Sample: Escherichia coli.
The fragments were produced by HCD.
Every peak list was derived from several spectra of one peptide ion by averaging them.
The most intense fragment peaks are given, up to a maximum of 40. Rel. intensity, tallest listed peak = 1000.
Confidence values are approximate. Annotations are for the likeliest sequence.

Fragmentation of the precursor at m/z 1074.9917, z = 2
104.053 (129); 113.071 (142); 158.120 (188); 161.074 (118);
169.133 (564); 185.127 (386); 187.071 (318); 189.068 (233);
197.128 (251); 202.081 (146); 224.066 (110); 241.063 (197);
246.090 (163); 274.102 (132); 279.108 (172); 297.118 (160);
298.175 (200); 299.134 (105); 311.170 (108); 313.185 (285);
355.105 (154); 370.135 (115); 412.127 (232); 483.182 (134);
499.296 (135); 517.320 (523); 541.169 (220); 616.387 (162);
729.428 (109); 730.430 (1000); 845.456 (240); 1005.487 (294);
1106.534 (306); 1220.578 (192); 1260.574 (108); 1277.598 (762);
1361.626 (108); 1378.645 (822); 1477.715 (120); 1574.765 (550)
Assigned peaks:
189.068 b2
246.090 b3
161.074 a2
104.053 immonium M
Potential peptides:
#1 GMGESNPVTGNTCDNVKQRAA (0.60)